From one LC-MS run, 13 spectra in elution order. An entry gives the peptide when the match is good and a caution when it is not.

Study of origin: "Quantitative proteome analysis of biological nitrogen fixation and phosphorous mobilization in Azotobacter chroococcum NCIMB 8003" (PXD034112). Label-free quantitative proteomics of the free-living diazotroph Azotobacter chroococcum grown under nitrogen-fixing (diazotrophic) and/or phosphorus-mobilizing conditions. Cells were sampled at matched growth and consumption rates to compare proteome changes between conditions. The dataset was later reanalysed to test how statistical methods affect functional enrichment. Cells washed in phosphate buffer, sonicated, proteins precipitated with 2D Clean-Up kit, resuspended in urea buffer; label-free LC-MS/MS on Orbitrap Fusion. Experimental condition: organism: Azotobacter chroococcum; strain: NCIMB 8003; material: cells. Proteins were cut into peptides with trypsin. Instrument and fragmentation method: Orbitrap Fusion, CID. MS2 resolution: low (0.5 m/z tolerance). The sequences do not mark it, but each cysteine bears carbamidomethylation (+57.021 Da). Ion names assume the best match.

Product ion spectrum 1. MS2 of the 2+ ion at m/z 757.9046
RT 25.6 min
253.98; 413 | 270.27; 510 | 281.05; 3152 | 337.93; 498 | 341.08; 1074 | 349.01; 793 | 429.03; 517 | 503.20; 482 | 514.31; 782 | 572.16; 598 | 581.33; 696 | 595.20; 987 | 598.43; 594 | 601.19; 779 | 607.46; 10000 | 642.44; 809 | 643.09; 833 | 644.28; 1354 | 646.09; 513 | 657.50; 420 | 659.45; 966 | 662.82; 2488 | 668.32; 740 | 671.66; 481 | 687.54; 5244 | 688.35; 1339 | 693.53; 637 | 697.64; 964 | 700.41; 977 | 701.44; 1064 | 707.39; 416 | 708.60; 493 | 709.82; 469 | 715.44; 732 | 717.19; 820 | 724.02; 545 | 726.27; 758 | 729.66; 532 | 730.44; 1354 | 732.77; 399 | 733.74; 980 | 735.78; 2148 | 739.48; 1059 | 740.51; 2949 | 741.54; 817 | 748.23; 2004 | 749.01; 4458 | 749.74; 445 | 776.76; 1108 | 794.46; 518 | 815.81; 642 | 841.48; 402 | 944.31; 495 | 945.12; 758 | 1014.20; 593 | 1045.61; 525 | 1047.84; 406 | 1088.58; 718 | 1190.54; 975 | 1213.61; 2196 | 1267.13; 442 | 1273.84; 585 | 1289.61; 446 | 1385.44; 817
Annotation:
m/z 687.54: y6
m/z 1045.61: y9
m/z 1213.61: y11
m/z 607.46: y11^2+
m/z 707.39: y13^2+
m/z 700.41: b7
m/z 749.01: parent-H2O^2+
m/z 688.35: y6 13C
Hits: {"TAEPATEKPQLSSR": 0.95}
Share of listed intensity explained: 34%
Observed mass: 1513.795 Da
Stretches of unproven order: A2-E3, P4-A5, T6-E7, P9-R14

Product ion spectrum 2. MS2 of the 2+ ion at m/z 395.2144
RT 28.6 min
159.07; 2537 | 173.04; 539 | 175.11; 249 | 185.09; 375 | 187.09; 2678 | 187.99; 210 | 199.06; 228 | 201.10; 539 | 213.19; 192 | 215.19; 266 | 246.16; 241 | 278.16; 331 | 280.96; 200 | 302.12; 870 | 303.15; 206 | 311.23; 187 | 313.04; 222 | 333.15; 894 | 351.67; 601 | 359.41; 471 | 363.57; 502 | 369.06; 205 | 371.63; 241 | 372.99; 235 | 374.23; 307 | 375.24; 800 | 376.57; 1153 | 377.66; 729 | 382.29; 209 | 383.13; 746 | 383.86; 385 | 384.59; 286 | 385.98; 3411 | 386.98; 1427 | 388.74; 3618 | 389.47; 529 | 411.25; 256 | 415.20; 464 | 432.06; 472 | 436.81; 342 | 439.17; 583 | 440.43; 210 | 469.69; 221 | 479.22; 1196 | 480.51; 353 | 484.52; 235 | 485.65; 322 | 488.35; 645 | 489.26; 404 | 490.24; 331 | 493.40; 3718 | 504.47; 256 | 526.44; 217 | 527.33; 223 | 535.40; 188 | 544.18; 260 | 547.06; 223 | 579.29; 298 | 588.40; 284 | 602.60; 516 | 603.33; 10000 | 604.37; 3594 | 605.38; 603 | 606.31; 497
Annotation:
m/z 175.11: y1
m/z 246.16: y2
m/z 375.24: y3
m/z 488.35: y4
m/z 603.33: y5
m/z 187.09: b2
m/z 302.12: b3
m/z 415.20: b4
m/z 544.18: b5
m/z 159.07: a2
m/z 385.98: parent-H2O^2+
m/z 604.37: y5 13C
Hits: {"SVDLEAR": 0.85}
Share of listed intensity explained: 48%
Observed mass: 788.414 Da
Stretches of unproven order: S1-V2

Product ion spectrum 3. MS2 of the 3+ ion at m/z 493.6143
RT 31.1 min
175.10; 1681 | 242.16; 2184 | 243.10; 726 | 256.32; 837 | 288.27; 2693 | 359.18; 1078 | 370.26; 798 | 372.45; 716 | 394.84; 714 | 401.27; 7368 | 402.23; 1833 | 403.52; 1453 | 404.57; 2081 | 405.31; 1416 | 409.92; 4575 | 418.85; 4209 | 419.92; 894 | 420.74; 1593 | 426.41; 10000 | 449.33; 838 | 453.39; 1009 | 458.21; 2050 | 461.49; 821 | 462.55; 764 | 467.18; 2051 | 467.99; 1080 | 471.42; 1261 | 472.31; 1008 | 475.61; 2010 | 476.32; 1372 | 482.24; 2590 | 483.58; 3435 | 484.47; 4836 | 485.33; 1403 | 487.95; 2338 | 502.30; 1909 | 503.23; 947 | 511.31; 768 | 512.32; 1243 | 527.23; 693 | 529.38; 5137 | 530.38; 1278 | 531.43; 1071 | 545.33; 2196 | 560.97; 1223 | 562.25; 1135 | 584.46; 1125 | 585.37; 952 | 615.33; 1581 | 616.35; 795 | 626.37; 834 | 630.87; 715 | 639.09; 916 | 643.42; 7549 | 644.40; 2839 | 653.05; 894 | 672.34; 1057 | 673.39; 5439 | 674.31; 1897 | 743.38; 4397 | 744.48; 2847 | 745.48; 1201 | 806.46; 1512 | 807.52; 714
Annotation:
m/z 288.27: y2
m/z 401.27: y3
m/z 529.38: y4
m/z 643.42: y5
m/z 806.46: y6
m/z 560.97: y9^2+
m/z 639.09: y10^2+
m/z 426.41: y10^3+
m/z 359.18: b3
m/z 458.21: b4
m/z 545.33: b5
m/z 673.39: b6
m/z 418.85: b7^2+
m/z 653.05: b11^2+
m/z 512.32: y4-NH3
m/z 626.37: y5-NH3
m/z 394.84: y6-H2O^2+
m/z 527.23: b5-H2O
m/z 409.92: b7-H2O^2+
m/z 175.10: y1 or a2
m/z 487.95: parent-H2O^3+
m/z 402.23: y3 13C
m/z 530.38: y4 13C
m/z 644.40: y5 13C
m/z 674.31: b6 13C
m/z 807.52: y6 13C
Hits: {"SDRVSKYNQLLR": 0.99}
Share of listed intensity explained: 56%
Observed mass: 1477.821 Da
Stretches of unproven order: S1-D2

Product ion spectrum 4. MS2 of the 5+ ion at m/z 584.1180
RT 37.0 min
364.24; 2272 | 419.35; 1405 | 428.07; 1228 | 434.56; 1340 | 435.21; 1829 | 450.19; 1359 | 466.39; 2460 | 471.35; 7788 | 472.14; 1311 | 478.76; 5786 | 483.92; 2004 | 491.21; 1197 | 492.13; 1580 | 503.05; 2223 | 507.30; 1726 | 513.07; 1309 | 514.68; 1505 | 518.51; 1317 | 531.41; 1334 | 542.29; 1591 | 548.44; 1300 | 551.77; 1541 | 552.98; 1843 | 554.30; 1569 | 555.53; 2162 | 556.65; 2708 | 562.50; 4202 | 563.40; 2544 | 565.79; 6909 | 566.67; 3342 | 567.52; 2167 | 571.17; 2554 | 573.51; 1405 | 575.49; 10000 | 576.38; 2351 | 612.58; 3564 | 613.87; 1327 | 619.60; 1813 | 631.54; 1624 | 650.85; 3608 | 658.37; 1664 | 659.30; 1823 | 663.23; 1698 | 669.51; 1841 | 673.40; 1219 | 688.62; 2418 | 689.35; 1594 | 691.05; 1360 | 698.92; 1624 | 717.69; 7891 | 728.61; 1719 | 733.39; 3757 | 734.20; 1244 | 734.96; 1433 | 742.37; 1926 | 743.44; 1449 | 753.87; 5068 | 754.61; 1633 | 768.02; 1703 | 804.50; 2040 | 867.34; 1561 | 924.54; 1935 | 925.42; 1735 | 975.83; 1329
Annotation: no assignments
Hits: not identified
Observed mass: 2915.554 Da

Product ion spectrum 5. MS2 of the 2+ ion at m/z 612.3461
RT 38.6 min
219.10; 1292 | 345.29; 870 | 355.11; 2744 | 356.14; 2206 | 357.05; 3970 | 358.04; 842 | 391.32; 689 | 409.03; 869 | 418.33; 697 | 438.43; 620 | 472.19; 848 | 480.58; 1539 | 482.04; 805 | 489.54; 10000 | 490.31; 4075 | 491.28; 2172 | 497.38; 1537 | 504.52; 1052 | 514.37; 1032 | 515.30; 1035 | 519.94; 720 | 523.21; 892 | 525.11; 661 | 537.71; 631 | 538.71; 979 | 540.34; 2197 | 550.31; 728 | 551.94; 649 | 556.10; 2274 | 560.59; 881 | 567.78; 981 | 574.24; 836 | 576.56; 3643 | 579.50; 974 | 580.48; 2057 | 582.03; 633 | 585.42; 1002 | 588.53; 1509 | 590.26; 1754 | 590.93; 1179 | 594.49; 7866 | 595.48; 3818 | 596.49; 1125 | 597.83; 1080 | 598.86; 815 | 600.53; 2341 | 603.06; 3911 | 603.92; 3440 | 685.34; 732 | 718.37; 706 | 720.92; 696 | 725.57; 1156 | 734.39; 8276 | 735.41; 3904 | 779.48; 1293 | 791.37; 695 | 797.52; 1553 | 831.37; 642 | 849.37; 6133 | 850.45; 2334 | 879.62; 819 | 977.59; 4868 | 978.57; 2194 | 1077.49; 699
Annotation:
m/z 345.29: y3
m/z 734.39: y6
m/z 849.37: y7
m/z 977.59: y8
m/z 489.54: y8^2+
m/z 1077.49: b9
m/z 831.37: y7-H2O
m/z 219.10: a2
m/z 603.06: parent-H2O^2+
m/z 735.41: y6 13C
m/z 850.45: y7 13C
Hits: {"FVKDPYEVVK": 0.98}
Share of listed intensity explained: 34%
Observed mass: 1222.678 Da
Stretches of unproven order: F1-V2, P5-E7

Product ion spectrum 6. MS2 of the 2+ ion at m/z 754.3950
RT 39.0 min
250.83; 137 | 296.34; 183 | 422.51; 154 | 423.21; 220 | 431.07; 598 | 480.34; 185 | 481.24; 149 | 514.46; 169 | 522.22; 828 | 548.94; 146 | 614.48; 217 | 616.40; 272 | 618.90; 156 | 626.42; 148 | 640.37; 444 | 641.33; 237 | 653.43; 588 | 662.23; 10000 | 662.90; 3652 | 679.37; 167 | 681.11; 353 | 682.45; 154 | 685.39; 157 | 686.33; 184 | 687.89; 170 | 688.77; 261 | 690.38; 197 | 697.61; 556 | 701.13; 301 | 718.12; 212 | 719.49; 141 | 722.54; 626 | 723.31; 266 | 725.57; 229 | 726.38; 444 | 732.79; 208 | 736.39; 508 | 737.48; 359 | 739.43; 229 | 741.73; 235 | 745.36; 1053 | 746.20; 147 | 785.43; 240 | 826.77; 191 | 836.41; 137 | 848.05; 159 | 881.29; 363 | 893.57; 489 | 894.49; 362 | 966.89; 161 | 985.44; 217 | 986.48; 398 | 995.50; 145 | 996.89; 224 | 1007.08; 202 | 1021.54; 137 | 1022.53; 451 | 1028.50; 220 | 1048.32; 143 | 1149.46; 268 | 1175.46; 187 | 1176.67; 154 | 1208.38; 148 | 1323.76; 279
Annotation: no assignments
Hits: unassigned
Observed mass: 1506.775 Da

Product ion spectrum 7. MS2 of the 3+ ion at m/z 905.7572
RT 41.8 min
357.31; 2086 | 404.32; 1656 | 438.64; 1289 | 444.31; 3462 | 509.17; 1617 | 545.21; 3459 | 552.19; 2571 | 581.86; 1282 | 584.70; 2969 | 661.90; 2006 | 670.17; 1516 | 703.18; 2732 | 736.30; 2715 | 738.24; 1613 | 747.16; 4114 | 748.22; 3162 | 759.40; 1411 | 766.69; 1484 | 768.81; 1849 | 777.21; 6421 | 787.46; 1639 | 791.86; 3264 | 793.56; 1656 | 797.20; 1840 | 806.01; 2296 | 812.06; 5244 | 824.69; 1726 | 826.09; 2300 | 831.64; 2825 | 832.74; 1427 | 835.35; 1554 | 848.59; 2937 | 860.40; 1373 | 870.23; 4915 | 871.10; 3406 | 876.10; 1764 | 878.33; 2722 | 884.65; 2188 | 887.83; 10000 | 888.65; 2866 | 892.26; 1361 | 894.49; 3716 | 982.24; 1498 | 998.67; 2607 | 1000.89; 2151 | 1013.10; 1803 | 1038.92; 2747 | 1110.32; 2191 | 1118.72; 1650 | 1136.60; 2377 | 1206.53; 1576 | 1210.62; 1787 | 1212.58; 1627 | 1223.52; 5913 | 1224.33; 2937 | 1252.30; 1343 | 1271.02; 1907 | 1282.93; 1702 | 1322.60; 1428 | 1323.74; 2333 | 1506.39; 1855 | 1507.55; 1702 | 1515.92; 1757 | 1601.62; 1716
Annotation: no assignments
Hits: no reliable match
Observed mass: 2714.250 Da

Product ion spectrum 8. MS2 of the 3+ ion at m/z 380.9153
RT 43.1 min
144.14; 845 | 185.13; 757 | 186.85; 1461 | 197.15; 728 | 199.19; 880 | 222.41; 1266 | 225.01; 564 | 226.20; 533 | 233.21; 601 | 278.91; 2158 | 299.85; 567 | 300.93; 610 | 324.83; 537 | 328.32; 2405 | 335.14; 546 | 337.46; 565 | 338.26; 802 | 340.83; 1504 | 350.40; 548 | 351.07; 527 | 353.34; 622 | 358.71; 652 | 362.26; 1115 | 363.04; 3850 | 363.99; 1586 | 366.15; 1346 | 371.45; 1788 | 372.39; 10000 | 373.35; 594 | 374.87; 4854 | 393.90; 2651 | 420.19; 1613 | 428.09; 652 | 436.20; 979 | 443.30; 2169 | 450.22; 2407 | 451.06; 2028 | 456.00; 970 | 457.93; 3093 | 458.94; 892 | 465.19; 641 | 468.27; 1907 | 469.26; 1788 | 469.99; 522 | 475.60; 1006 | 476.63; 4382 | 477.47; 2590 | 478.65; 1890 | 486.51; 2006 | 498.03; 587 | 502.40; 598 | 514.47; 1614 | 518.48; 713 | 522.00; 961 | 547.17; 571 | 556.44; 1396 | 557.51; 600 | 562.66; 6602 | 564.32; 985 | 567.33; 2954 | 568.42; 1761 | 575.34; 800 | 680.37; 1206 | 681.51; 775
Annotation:
m/z 372.39: y3
m/z 443.30: y4
m/z 222.41: y4^2+
m/z 556.44: y5
m/z 278.91: y5^2+
m/z 328.32: y6^2+
m/z 393.90: y7^2+
m/z 486.51: b4
m/z 468.27: b4-H2O
m/z 374.87: parent-H2O^3+
m/z 373.35: y3 13C
m/z 557.51: y5 13C
Hits: {"QLIMVIAPKK": 0.95}
Share of listed intensity explained: 32%
Observed mass: 1139.724 Da
Stretches of unproven order: Q1-I3, P8-K10

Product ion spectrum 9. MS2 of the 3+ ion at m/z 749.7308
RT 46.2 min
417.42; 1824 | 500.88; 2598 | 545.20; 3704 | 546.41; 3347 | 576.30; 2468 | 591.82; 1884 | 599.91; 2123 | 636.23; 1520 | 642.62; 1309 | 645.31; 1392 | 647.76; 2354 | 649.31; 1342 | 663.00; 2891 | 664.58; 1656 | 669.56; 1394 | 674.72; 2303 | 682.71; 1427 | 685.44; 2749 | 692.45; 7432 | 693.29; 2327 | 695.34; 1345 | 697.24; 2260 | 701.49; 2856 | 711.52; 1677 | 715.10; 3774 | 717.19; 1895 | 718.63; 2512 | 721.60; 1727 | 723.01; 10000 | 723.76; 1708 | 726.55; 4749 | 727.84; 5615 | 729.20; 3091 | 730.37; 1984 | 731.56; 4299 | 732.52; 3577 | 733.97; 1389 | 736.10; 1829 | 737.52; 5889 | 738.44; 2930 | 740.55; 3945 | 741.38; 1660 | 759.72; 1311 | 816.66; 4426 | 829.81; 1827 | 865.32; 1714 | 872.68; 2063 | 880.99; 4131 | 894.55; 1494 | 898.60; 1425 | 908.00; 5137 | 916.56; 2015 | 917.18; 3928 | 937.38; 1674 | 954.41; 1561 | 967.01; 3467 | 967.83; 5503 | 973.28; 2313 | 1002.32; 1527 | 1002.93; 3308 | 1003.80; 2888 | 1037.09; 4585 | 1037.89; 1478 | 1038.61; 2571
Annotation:
m/z 417.42: y3
m/z 674.72: y11^2+
m/z 759.72: y13^2+
m/z 816.66: y14^2+
m/z 880.99: y15^2+
m/z 967.01: y17^2+
m/z 1002.93: y18^2+
m/z 1037.09: b20^2+
Hits: {"ATAATAENVAAFEARRAELER": 0.99}
Share of listed intensity explained: 14%
Observed mass: 2246.171 Da
Stretches of unproven order: A1-A3, T5-A6, V9-A10, A11-E18, L19-E20

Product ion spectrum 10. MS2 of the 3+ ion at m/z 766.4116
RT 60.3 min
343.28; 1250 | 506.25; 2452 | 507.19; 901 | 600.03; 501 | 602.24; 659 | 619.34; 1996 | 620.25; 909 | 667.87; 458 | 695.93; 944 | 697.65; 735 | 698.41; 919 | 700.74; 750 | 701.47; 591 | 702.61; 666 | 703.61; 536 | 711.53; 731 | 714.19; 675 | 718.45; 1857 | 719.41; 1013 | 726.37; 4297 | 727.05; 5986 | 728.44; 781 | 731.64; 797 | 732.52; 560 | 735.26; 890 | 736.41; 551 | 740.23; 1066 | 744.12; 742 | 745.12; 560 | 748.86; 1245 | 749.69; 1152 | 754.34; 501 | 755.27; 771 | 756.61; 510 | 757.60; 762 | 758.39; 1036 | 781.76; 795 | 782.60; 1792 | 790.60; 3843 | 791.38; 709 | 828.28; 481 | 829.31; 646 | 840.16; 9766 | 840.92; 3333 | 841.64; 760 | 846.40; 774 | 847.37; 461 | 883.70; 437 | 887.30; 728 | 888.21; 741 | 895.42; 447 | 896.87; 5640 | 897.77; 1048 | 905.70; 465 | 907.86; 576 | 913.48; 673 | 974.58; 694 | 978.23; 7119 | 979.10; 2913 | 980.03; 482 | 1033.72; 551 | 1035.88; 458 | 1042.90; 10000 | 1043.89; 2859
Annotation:
m/z 726.37: y13^2+
m/z 790.60: y14^2+
m/z 840.16: y15^2+
m/z 896.87: y16^2+
m/z 978.23: y17^2+
m/z 1042.90: y18^2+
m/z 343.28: b3
m/z 506.25: b4
m/z 619.34: b5
m/z 718.45: b6
m/z 846.40: b7
m/z 507.19: b4 13C
m/z 620.25: b5 13C
m/z 719.41: b6 13C
m/z 847.37: b7 13C
Hits: {"NVEYIVQGNQVLLIDEHTGR": 0.70, "NVEYIVQNGQVILIDEHTGR": 0.20}
The fragments do not clearly separate these candidates.
Observed mass: 2296.213 Da

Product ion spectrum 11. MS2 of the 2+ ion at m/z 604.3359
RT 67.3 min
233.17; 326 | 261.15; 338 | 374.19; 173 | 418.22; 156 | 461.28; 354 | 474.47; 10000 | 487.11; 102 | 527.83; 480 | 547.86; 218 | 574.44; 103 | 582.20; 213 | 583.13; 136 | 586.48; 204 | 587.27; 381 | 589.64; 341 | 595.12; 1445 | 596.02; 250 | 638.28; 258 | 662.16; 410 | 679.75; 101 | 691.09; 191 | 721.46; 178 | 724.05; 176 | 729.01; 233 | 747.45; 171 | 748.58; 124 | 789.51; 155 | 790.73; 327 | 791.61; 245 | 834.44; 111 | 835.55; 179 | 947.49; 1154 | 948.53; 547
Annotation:
m/z 374.19: y3
m/z 461.28: y4
m/z 947.49: y8
m/z 474.47: y8^2+
m/z 547.86: y9^2+
m/z 261.15: b2
m/z 747.45: b6
m/z 834.44: b7
m/z 582.20: b5-H2O
m/z 233.17: a2
m/z 595.12: parent-H2O^2+
m/z 948.53: y8 13C
Hits: {"LFPELFSAQR": 0.85}
Share of listed intensity explained: 76%
Observed mass: 1206.657 Da
Stretches of unproven order: P3-F6, A8-R10

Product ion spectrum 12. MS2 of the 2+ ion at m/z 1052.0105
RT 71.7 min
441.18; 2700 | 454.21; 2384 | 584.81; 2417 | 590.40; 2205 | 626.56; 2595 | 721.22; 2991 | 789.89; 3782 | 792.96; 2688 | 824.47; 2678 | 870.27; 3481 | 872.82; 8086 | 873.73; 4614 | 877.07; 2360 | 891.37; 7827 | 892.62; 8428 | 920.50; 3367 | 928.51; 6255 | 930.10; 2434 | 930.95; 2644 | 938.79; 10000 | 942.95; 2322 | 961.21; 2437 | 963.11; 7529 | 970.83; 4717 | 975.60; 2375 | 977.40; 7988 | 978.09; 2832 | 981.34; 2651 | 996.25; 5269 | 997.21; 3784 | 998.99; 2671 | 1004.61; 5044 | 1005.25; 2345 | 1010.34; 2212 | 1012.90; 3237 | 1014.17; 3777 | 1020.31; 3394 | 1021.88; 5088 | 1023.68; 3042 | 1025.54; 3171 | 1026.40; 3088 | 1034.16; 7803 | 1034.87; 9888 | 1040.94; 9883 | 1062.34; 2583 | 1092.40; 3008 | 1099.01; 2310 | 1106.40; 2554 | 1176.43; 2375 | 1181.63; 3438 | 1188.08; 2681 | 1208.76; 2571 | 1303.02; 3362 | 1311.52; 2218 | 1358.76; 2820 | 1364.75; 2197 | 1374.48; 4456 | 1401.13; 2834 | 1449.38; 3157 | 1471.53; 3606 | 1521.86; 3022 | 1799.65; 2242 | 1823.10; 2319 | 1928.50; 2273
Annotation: no assignments
Hits: unidentified
Observed mass: 2102.006 Da

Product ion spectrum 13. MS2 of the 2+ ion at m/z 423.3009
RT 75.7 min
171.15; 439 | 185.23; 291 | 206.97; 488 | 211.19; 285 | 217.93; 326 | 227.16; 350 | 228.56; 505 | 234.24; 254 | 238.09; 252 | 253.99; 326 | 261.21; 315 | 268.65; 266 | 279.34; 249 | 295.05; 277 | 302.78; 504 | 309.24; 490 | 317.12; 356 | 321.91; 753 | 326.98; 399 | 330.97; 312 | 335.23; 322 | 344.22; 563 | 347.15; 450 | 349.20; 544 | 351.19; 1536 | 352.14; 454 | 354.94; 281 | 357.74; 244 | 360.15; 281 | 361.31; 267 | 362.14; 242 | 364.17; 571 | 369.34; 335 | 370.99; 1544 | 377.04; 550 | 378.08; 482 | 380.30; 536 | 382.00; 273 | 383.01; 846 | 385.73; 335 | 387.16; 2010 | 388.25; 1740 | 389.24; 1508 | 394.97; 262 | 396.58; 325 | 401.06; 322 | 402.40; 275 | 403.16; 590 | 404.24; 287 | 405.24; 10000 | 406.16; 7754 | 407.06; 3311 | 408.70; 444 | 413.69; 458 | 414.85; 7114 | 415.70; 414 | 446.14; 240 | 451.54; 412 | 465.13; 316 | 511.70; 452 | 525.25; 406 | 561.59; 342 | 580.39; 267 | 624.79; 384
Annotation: no assignments
Hits: no reliable match
Observed mass: 844.587 Da